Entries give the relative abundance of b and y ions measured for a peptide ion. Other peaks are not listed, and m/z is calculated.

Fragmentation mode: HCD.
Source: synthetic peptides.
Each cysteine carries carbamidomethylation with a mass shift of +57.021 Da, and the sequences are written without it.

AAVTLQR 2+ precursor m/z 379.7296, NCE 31
BEGIN PEAKS
  143.081 | 24 b2
  175.119 | 17 y1
  242.150 | 6 b3
  303.178 | 10 y2
  343.198 | 2 b4
  416.262 | 30 y3
  517.309 | 100 y4
  616.378 | 54 y5
  687.415 | 12 y6
END PEAKS

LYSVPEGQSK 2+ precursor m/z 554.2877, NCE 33
BEGIN PEAKS
  147.113 | 3 y1
  234.145 | 3 y2
  277.155 | 19 b2
  323.164 | 6 y6^2
  362.203 | 2 y3
  364.187 | 11 b3
  419.225 | 17 y4
  548.267 | 5 y5
  645.320 | 100 y6
  744.389 | 7 y7
  831.421 | 26 y8
  994.484 | 5 y9
END PEAKS

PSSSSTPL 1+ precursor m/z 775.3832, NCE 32
BEGIN PEAKS
  185.092 | 33 b2
  229.155 | 100 y2
  272.124 | 30 b3
  330.202 | 25 y3
  359.156 | 61 b4
  446.188 | 16 b5
  547.236 | 33 b6
END PEAKS

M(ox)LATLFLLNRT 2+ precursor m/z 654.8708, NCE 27
BEGIN PEAKS
  120.066 | 5 y1
  261.127 | 68 b2
  332.164 | 51 b3
  390.210 | 20 y3
  433.212 | 14 b4
  503.294 | 31 y4
  546.296 | 6 b5
  595.342 | 10 b10^2
  616.378 | 36 y5
  693.364 | 6 b6
  763.446 | 74 y6
  876.530 | 38 y7
  977.578 | 100 y8
  1048.615 | 88 y9
  1161.699 | 6 y10
END PEAKS

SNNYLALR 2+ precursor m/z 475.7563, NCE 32
BEGIN PEAKS
  175.119 | 36 y1
  202.082 | 59 b2
  288.203 | 20 y2
  316.125 | 16 b3
  359.240 | 100 y3
  472.324 | 99 y4
  479.188 | 4 b4
  635.388 | 61 y5
  749.430 | 83 y6
  863.473 | 2 y7
END PEAKS